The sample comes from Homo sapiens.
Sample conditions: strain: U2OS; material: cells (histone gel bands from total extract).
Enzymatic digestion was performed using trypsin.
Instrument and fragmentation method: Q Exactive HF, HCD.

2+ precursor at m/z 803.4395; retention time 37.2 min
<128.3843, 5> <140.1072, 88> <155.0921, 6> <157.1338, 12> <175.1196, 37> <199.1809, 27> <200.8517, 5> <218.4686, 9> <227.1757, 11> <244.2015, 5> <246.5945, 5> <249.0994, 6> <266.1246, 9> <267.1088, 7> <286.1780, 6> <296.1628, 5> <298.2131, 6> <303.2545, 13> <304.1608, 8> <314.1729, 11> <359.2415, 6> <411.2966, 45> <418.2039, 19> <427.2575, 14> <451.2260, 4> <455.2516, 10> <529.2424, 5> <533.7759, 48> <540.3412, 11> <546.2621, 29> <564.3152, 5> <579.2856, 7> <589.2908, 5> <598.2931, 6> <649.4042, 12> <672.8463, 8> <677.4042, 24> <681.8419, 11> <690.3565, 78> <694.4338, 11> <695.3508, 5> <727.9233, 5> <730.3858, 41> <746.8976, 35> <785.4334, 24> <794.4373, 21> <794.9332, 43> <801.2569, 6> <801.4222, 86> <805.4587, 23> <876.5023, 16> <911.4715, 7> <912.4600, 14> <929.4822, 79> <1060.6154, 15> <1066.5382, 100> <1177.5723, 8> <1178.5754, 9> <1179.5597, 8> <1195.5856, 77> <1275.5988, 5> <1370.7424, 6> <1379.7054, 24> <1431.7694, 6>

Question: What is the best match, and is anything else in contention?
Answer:
#1 LLK[Propionyl]EHQAK[Propionyl]QNER	0.90

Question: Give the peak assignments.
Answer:
175.1196	y1
199.1809	a2
227.1757	b2
249.0994	int EH-H2O
266.1246	int HQ
267.1088	int EH
286.1780	int K[Propionyl]E-CO
296.1628	int K[Propionyl]E-H2O
298.2131	int LK[Propionyl]
304.1608	y2
314.1729	int K[Propionyl]E
411.2966	b3
418.2039	y3
427.2575	int LK[Propionyl]E
529.2424	y4-NH3
533.7759	y8^2+
540.3412	b4
546.2621	y4
564.3152	int LK[Propionyl]EH
579.2856	int K[Propionyl]EHQ
589.2908	y9-H2O^2+
598.2931	y9^2+
649.4042	a5
677.4042	b5
681.8419	y10-NH3^2+
690.3565	y10^2+
730.3858	y5
746.8976	y11^2+
794.4373	precursor-H2O^2+
794.9332	precursor-NH3^2+
801.4222	y6
805.4587	b6
876.5023	b7
911.4715	y7-H2O
912.4600	y7-NH3
929.4822	y7
1060.6154	b8
1066.5382	y8
1177.5723	y9-H2O
1178.5754	y9-H2O iso1
1195.5856	y9
1379.7054	y10
1431.7694	b11

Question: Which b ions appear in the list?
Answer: b2, b3, b4, b5, b6, b7, b8 and b11.

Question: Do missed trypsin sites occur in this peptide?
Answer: No missed sites.

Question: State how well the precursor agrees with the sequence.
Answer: The theoretical m/z is 803.4390, which gives an error of +0.6 ppm.

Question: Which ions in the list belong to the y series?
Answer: y1, y2, y3, y4, y5, y6, y7, y8, y9, y10 and y11.